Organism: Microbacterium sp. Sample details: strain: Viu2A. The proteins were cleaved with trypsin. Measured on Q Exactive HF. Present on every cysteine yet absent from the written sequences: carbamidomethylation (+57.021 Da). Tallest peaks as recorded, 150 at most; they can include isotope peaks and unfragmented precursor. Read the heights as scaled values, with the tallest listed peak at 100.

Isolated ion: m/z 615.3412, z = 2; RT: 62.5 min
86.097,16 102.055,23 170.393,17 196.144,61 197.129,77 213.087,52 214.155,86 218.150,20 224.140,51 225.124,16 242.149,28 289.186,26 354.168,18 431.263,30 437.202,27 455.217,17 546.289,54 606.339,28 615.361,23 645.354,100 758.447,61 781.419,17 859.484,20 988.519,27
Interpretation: QLETLVDAAAAK (0.99)
Modified residues: none
Molecular formula: C53H92N14O19
Theoretical neutral mass: 1228.6663 Da
Bond coverage: 8 of 11
Order not shown by the fragments: Q1-L2, A11-K12
Interpreted peaks:
- 86.097: imm. L/I
- 102.055: imm. E
- 214.155: a2
- 218.150: y2
- 224.140: b2-H2O
- 225.124: b2-NH3
- 242.149: b2
- 289.186: y3
- 354.168: b3-NH3
- 431.263: y5
- 455.217: b4-NH3
- 546.289: y6
- 606.339: precursor-H2O++
- 645.354: y7
- 758.447: y8
- 781.419: b7-H2O
- 859.484: y9
- 988.519: y10